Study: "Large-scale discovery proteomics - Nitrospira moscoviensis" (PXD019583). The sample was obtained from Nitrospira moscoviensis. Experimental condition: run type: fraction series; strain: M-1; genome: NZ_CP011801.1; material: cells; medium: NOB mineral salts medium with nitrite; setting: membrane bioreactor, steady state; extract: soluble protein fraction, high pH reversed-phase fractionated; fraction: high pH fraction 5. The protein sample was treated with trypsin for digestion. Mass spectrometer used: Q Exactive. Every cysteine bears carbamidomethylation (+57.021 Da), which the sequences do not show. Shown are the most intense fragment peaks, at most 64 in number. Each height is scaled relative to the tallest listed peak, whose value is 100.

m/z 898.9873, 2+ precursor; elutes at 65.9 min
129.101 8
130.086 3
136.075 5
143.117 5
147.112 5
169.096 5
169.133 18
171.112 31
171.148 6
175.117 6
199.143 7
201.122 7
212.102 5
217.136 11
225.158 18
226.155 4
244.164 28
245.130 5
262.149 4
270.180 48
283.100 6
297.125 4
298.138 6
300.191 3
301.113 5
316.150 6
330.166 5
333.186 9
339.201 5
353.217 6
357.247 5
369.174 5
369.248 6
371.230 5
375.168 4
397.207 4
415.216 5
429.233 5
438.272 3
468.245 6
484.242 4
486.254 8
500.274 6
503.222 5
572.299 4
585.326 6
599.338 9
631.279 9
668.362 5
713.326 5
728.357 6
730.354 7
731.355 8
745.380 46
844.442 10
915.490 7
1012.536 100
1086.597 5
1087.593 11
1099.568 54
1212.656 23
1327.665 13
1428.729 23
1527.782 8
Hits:
* VAVVTDLSPAVPSVEASR: 0.99
PTMs: none | Calculated mass: 1795.9680 Da | Matched intensity: 65% | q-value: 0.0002 | Source protein: histidine kinase (NITMOv2_3002, A0A0K2GFP7)
Fragment ions:
143.117	a2
169.096	internal PA
171.112	b2
171.148	internal VV-CO
175.117	y1
199.143	internal VV
201.122	internal VT
262.149	y2
270.180	b3
298.138	internal VTD-H2O
300.191	internal VVT
316.150	internal VTD
330.166	internal TDL
333.186	y3
369.248	b4
371.230	internal AVVT
415.216	internal VVTD
429.233	internal VTDL
585.326	b6
728.357	y7-NH3
745.380	y7
844.442	y8
915.490	y9
1012.536	y10
1099.568	y11
1212.656	y12
1327.665	y13
1428.729	y14
1527.782	y15